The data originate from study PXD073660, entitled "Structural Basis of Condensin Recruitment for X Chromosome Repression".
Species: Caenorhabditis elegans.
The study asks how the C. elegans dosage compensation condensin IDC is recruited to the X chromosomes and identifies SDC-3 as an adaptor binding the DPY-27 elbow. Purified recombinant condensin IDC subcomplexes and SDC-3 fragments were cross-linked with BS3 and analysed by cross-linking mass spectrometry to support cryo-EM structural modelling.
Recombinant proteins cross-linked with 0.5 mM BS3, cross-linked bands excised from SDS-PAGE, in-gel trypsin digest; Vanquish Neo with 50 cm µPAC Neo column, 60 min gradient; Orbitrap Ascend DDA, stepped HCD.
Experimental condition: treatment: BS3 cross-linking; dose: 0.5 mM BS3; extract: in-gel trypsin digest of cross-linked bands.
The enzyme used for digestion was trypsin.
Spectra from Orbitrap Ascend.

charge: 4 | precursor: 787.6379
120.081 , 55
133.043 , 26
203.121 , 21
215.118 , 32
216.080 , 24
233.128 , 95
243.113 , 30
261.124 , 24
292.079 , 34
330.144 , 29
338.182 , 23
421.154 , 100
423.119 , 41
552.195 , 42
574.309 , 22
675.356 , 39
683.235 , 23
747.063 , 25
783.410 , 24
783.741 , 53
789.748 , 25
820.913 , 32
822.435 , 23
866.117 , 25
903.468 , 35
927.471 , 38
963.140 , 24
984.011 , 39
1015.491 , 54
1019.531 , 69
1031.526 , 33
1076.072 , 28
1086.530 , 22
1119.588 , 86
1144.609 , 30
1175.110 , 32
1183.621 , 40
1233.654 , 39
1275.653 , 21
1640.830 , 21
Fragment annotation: 120.081 (imm(F)) | 133.043 (imm(C(cam))) | 233.128 (a2) | 243.113 (b2-H2O) | 261.124 (b2) | 292.079 (internal C[Carbamidomethyl]M) | 338.182 (y2) | 421.154 (b3) | 423.119 (internal C[Carbamidomethyl]MM) | 552.195 (b4) | 574.309 (y4) | 675.356 (y5) | 683.235 (b5) | 820.913 (y13++) | 822.435 (y21+++) | 866.117 (y22+++) | 903.468 (y7) | 927.471 (y15++) | 963.140 (y24+++) | 984.011 (y16++) | 1019.531 (y17++) | 1031.526 (y8) | 1076.072 (y18++) | 1119.588 (y19++) | 1144.609 (y9) | 1175.110 (y20-NH3++) | 1183.621 (y20++) | 1275.653 (y10) | 1640.830 (y13)
Best match: [Acetyl]-AFC[Carbamidomethyl]MMVQSLAINVHDLMLQDITHVYR
Conf.: probable, 85%
Alternatives: none of these (unlikely, 15%)
Theoretical neutral mass: 3146.5174 Da | Error: +1.6 ppm | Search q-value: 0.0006 | Order not fixed by the main ion series: A1-F2, N12-V13, H14-L16, D20-I21, H23-V24, Y25-R26